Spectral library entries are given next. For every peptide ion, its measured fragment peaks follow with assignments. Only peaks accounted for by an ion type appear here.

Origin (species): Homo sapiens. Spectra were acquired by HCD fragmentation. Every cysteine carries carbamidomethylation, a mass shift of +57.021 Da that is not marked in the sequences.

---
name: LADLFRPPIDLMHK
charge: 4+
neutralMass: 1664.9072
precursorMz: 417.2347
peaks:
  104.053: 5  # imm(M)
  110.072: 100  # imm(H)
  120.081: 17  # imm(F)
  129.102: 17  # y1-H2O
  130.086: 5  # y1-NH3
  147.113: 15  # y1
  157.133: 27  # a2
  159.076: 13  # int. AD-CO
  185.128: 11  # b2
  187.071: 13  # int. AD
  266.161: 18  # y2-H2O
  269.106: 17  # int. MH
  284.172: 32  # y2
  300.155: 16  # b3
  358.709: 11  # b6++
  382.190: 4  # int. LMH
  415.214: 17  # y3
  423.225: 8  # int. PPID
  528.292: 15  # y4
  532.288: 6  # int. DLFR
  553.809: 8  # y9++
  618.829: 6  # y10-NH3++
  627.345: 35  # y10++
  643.319: 21  # y5
  683.879: 25  # y11++
  741.398: 14  # y12++
  950.510: 5  # y8
Reliability: 99%

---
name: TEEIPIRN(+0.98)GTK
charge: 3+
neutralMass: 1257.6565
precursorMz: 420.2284
peaks:
  129.103: 25  # y1-H2O
  130.087: 12  # y1-NH3
  141.066: 3  # int. GT-H2O
  147.113: 19  # y1
  159.078: 3  # int. GT
  203.104: 92  # a2
  213.088: 15  # b2-H2O
  215.141: 85  # int. EI-CO
  231.099: 53  # b2
  241.082: 6  # int. EE-H2O
  243.134: 4  # int. EI
  259.095: 23  # int. EE
  305.185: 51  # y3
  360.141: 13  # b3
  384.722: 6  # y7-H2O++
  385.217: 6  # y7-NH3++
  393.730: 81  # y7++
  450.273: 27  # y8++
  482.272: 20  # int. PIRN(+0.98)
  505.785: 12  # y9-H2O++
  506.281: 4  # y9-NH3++
  514.795: 35  # y9++
  570.307: 16  # y10-H2O++
  576.320: 3  # y5
  579.316: 13  # y10++
  579.813: 16  # y10++ M+1
  640.347: 6  # int. PIRN(+0.98)GT
  769.429: 5  # y7-NH3
  786.451: 100  # y7
Reliability: 99%